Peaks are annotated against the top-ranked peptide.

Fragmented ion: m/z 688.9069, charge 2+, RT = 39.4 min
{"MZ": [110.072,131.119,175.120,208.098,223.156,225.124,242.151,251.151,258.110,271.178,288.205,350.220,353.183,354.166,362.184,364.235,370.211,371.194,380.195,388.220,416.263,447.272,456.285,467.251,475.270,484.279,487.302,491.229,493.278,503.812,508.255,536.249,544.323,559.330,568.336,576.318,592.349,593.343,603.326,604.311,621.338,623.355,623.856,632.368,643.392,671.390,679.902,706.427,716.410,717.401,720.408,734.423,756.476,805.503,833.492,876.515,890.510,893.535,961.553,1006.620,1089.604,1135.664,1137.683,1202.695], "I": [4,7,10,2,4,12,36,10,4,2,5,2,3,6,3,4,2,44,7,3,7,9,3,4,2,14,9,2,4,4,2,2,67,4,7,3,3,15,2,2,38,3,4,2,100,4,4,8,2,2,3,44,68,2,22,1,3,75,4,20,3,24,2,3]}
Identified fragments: 175.120 y1, 288.205 y2, 416.263 y3, 487.302 y4, 544.323 y5, 643.392 y6, 756.476 y7, 893.535 y8, 447.272 y8++, 1006.620 y9, 503.812 y9++, 1135.664 y10, 568.336 y10++, 632.368 y11++, 242.151 b2, 371.194 b3, 484.279 b4, 621.338 b5, 734.423 b6, 833.492 b7, 890.510 b8, 961.553 b9, 1089.604 b10, 1202.695 b11, 271.178 y2-NH3, 876.515 y8-NH3, 559.330 y10-H2O++, 623.355 y11-H2O++, 623.856 y11-NH3++, 225.124 b2-NH3, 353.183 b3-H2O, 354.166 b3-NH3, 467.251 b4-NH3, 603.326 b5-H2O, 604.311 b5-NH3, 716.410 b6-H2O, 717.401 b6-NH3, 593.343 b11-NH3++, 456.285 a4, 706.427 a6, 805.503 a7, 679.902 p-H2O++, 223.156 int(LH-CO), 251.151 int(LH), 258.110 int(QE), 350.220 int(HIV), 362.184 int(ELH-H2O), 364.235 int(LHI), 370.211 int(GAQL), 380.195 int(ELH), 493.278 int(ELHI), 508.255 int(QELH), 110.072 immonium H
Assignment: LQELHIVGAQLR
Chance of being right: 0.99
Other possibilities: none found
Modified residues: none
Elemental formula: C61H105N19O17
Calculated mass: 1375.7936 Da
Mass error: +4.1 ppm
Explained intensity: 96%
Cleavages seen: 11 of 11
From protein: Leucine-rich repeat and immunoglobulin-like domain-containing nogo receptor-interacting protein 2 (LINGO2, Q7L985)
Residues: 299-310

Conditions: Sample from Homo sapiens. The digesting enzyme was trypsin. Fragmentation | HCD.